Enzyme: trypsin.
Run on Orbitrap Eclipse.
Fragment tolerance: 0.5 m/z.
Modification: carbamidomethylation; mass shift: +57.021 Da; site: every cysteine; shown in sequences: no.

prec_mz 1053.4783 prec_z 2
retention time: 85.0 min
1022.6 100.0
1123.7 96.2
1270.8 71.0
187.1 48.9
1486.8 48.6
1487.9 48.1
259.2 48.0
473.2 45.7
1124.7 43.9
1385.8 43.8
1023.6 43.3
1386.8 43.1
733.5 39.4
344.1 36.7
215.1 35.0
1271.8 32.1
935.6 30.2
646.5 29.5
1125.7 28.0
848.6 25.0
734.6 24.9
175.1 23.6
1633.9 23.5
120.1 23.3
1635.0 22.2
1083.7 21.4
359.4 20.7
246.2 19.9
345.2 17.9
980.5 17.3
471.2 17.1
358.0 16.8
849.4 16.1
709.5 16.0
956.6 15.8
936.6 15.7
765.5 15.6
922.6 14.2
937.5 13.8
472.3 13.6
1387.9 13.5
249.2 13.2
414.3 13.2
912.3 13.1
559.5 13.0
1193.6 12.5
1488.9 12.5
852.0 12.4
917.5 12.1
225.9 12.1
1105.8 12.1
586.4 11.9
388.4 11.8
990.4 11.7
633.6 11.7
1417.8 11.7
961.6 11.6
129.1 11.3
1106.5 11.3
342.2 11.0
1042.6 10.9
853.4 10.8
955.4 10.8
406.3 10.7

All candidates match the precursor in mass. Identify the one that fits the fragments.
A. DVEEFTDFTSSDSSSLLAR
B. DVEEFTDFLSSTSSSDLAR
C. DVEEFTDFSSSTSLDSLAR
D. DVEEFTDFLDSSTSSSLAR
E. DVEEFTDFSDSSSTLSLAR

Answer A: DVEEFTDFTSSDSSSLLAR.

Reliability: 99%
Peak annotations: y10 (1022.6); y11 (1123.7); y12 (1270.8); a2 (187.1); y14 (1486.8); y14 isotope (1487.9); b4 (473.2); y11 isotope (1124.7); y13 (1385.8); y10 isotope (1023.6); y13 isotope (1386.8); y7 (733.5); b3 (344.1); b2 (215.1); y12 isotope (1271.8); y9 (935.6); y6 (646.5); y8 (848.6); y1 (175.1); y15 (1633.9); immonium F (120.1); y15 isotope (1635.0); y3 (359.4); y2 (246.2); y8 isotope (849.4); y9 isotope (936.6); y5 (559.5); y9-H2O (917.5); a8 (955.4)